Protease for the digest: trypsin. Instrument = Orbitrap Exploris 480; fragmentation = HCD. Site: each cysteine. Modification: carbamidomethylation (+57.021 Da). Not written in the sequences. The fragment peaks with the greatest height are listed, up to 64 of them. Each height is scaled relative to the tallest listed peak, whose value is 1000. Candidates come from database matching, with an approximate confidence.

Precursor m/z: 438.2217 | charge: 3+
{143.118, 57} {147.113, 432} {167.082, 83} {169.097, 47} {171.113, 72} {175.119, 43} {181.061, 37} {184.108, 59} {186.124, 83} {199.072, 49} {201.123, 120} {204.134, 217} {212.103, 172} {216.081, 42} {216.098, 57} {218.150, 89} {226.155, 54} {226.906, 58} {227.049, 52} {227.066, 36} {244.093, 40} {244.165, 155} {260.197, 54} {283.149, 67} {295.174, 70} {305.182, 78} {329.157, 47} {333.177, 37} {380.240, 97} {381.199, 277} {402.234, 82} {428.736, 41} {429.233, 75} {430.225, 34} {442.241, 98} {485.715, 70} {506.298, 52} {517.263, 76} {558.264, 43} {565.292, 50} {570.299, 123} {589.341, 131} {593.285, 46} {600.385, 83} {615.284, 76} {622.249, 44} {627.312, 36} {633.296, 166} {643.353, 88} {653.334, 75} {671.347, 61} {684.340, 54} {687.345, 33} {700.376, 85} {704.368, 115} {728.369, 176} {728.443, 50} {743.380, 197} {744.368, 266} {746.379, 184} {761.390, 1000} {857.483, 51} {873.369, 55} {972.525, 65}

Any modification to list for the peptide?
No, none.

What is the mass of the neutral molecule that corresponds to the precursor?
1311.643 Da [(m/z − 1.00728) × 3].

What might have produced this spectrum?
PNEDEQTRVPK, 0.99

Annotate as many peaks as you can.
mz,ion
147.113,y1
244.165,y2
600.385,y5
728.443,y6
857.483,y7
212.103,b2
485.715,b8^2
226.155,y2-18
184.108,a2